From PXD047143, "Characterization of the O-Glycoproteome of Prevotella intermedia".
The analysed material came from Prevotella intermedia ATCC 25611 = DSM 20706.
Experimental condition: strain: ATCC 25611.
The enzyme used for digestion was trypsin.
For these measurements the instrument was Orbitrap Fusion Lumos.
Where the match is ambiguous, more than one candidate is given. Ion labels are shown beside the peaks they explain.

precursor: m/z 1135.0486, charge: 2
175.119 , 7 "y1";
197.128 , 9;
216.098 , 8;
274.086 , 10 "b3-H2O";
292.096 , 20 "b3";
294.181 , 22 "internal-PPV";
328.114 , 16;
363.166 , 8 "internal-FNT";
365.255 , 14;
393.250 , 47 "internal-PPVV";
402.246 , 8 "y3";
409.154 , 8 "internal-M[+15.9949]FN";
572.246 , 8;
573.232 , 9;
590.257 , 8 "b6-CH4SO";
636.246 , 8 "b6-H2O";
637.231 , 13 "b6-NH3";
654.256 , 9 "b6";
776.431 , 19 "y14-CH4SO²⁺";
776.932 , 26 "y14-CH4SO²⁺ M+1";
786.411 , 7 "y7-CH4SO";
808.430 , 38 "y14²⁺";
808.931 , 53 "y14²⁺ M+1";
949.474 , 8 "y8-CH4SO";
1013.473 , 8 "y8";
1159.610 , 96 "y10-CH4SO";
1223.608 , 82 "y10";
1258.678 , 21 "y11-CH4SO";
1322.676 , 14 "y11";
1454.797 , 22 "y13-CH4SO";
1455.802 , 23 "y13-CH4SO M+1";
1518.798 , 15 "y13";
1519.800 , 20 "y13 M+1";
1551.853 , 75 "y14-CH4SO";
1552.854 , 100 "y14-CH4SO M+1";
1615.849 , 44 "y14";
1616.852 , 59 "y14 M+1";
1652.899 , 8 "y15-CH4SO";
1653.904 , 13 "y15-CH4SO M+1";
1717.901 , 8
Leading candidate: GSM[+15.9949]FNTPPVVPIYTAM[+15.9949]ENLR [probable]
Calculated mass: 2268.0919 Da
Mass error: -4.1 ppm
Matched intensity: 93%
Bond coverage: 8 of 19
Protein match: Phosphoserine aminotransferase (serC, A0A2D3L5L3)
Order not shown by the fragments: G1-M3, F4-T6, P8-V9, P11-I12, Y13-E17, N18-L19